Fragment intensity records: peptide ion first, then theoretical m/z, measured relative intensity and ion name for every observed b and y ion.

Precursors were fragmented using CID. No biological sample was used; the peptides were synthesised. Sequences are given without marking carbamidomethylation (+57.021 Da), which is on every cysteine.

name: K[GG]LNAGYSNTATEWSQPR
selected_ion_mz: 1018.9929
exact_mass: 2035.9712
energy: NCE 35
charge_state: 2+
peaks:
  673.342: 100  # y_5+
  1276.592: 87  # y_11+
  1496.676: 74  # y_13+
  962.469: 62  # b_8+
  903.432: 61  # y_7+
  1681.756: 47  # y_15+
  487.262: 40  # y_4+
  761.394: 40  # b_6+
  974.469: 40  # y_8+
  1075.517: 39  # y_9+
  802.384: 38  # y_6+
  1567.714: 36  # y_14+
  1364.644: 35  # b_12+
  1189.560: 33  # y_10+
  1765.814: 30  # b_15+
  1439.655: 27  # y_12+
  1134.554: 23  # b_10+
  1550.723: 22  # b_13+
  541.309: 21  # b_4+
  356.229: 18  # b_2+
  848.426: 18  # b_7+
  470.272: 17  # b_3+
  1235.601: 17  # b_11+
  1063.517: 15  # b_9+
  598.331: 13  # b_5+
  400.230: 12  # y_3+
  1637.755: 11  # b_14+
  487.738: 8  # y_8++
  841.382: 4  # y_15++
  748.842: 3  # y_13++
  775.865: 3  # b_13++
  784.360: 3  # y_14++
  1862.867: 3  # b_16+
  538.262: 2  # y_9++
  567.781: 2  # b_10++
  638.799: 2  # y_11++
  931.937: 2  # b_16++
  1794.841: 2  # y_16+
  532.262: 1  # b_9++
  720.331: 1  # y_12++
  897.924: 1  # y_16++

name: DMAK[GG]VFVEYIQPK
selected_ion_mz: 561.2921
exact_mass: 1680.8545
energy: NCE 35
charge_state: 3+
peaks:
  718.401: 100  # y_11++
  648.372: 40  # y_5+
  777.414: 36  # y_6+
  485.308: 33  # y_4+
  682.882: 23  # y_10++
  247.075: 20  # b_2+
  453.231: 19  # b_7++
  517.752: 18  # b_8++
  372.224: 16  # y_3+
  659.318: 15  # b_5+
  244.166: 14  # y_2+
  655.826: 14  # b_10++
  806.387: 14  # b_6+
  438.745: 11  # y_7++
  512.279: 11  # y_8++
  599.284: 9  # b_9++
  876.483: 9  # y_7+
  905.455: 9  # b_7+
  318.112: 8  # b_3+
  389.211: 8  # y_6++
  324.689: 5  # y_5++
  243.158: 4  # y_4++
  403.697: 4  # b_6++
  1034.498: 4  # b_8+
  1023.551: 2  # y_8+
  1197.561: 2  # b_9+
  330.163: 1  # b_5++
  768.382: 1  # b_12++
  783.921: 1  # y_12++

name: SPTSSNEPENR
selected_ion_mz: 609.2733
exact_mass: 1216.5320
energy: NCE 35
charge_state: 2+
peaks:
  515.257: 100  # y_4+
  703.289: 29  # b_7+
  845.375: 25  # y_7+
  932.407: 24  # y_8+
  565.757: 23  # y_10++
  758.343: 18  # y_6+
  289.162: 11  # y_2+
  1033.454: 11  # y_9+
  644.300: 8  # y_5+
  929.385: 6  # b_9+
  373.172: 5  # b_4+
  517.231: 4  # y_9++
  286.140: 3  # b_3+
  460.204: 3  # b_5+